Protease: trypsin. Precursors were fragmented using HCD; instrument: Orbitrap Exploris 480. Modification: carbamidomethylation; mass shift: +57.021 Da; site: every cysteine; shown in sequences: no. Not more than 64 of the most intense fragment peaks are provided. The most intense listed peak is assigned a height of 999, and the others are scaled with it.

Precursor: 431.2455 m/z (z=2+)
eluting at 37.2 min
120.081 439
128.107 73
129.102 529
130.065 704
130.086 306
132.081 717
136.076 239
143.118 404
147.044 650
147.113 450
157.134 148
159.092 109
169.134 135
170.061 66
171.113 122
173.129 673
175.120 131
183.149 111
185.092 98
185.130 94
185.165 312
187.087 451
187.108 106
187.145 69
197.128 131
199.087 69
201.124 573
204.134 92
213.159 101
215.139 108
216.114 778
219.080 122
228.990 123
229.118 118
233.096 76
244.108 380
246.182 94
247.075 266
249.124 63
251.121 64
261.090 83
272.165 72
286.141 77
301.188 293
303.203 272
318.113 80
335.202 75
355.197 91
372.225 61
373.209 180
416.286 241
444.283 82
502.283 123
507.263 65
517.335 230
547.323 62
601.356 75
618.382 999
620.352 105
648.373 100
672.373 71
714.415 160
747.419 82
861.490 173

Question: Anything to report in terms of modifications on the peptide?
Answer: None to report.

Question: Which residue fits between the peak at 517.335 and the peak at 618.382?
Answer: The interval measures 101.047 and matches threonine (T), residue mass 101.048.

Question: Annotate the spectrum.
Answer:
| m/z | ion |
|---|---|
| 147.11 | y1 |
| 246.18 | y2 |
| 303.20 | y3 |
| 416.29 | y4 |
| 517.34 | y5 |
| 618.38 | y6 |
| 244.11 | b2 |
| 129.10 | y1-H2O |
| 130.09 | y1-NH3 |
| 601.36 | y6-NH3 |
| 216.11 | a2 |
| 861.49 | parent |
| 373.21 | int TTLG |
| 159.09 | Imm-W |

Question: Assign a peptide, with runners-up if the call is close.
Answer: GWTTLGVK
Probability correct: 99%
Other contenders: none close

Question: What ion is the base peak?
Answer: mz=618.382; ion=y6; description=the last 6 residues (TTLGVK), charge 1+

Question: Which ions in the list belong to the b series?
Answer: b2.

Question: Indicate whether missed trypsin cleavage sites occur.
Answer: It has none.